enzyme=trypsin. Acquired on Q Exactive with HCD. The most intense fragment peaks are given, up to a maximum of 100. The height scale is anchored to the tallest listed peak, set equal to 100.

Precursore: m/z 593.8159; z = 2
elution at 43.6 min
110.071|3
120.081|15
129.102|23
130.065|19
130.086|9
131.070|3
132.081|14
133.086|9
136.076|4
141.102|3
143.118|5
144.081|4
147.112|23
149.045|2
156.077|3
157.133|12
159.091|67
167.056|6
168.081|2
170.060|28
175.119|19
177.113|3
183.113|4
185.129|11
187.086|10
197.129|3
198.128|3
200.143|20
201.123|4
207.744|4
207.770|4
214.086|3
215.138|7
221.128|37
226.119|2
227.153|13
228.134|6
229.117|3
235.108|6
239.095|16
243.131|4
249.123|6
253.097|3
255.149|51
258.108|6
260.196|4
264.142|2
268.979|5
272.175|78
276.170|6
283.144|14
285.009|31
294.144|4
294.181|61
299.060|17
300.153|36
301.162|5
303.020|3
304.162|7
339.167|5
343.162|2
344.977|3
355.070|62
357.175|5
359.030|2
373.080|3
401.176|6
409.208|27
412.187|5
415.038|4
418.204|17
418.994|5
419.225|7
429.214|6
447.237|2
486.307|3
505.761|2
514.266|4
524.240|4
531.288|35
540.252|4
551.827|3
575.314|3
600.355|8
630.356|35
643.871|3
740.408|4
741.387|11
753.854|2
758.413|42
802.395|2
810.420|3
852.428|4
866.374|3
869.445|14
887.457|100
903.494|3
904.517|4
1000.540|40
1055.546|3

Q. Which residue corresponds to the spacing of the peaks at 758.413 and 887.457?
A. The gap comes to 129.044. The residue that fits is glutamate (E), residue mass 129.043.

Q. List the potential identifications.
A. WLEQVLNER (confident)

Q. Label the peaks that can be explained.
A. immonium W (159.09); y1 (175.12); a2 (272.18); y2 (304.16); internal EQV-H2O (339.17); internal EQV (357.18); y3-NH3 (401.18); y3 (418.20); b3 (429.21); y4-NH3 (514.27); y4 (531.29); y5 (630.36); y6-H2O (740.41); y6-NH3 (741.39); y6 (758.41); y7-H2O (869.45); y7 (887.46); y8 (1000.54)

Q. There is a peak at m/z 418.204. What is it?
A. m/z 418.204 is assigned as y3, that is, the last 3 residues (NER), charge 1+.

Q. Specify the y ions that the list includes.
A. y1, y2, y3, y4, y5, y6, y7 and y8.

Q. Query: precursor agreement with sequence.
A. Theoretical m/z 593.8144; mass error +2.5 ppm.